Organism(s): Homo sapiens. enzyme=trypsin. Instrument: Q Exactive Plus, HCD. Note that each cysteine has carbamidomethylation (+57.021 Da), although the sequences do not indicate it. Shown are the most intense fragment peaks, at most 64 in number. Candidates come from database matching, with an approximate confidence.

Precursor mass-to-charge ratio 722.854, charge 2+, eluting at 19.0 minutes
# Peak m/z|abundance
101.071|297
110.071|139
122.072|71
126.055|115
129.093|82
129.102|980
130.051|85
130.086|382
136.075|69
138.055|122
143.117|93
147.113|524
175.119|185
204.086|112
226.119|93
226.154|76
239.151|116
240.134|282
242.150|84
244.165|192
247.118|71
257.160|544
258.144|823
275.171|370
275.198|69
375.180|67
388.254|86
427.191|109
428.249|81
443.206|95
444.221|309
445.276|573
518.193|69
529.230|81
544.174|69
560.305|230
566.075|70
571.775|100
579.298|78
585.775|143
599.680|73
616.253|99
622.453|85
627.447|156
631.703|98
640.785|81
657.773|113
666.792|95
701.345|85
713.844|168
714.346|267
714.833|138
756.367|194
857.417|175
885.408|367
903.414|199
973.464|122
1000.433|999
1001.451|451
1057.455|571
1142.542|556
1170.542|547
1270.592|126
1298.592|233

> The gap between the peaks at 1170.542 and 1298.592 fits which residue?
Peak-to-peak difference 128.050; matches glutamine (Q), residue mass 128.059.

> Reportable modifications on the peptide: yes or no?
Yes, modified as follows: deamidation on N9.

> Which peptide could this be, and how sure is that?
TGERPSQEN(deam)GIQK
Est. probability: 99%

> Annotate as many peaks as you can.
147.113 [y1]; 275.171 [y2]; 388.254 [y3]; 445.276 [y4]; 560.305 [y5]; 579.298 [y10++]; 444.221 [b4]; 756.367 [b7]; 885.408 [b8]; 443.206 [b8++]; 1000.433 [b9]; 1057.455 [b10]; 529.230 [b10++]; 1170.542 [b11]; 585.775 [b11++]; 1298.592 [b12]; 129.102 [y1-H2O]; 130.086 [y1-NH3]; 257.160 [y2-H2O]; 258.144 [y2-NH3]; 428.249 [y4-NH3]; 427.191 [b4-NH3]; 857.417 [a8]; 1142.542 [a11]; 713.844 [p-H2O++]; 714.346 [p-NH3++]; 242.150 [IQ internal]; 101.071 [immonium Q]

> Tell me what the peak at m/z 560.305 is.
m/z: 560.305 | Ion: y5 | Description: the last 5 residues (NGIQK), charge 1+

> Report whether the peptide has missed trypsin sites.
No site was missed.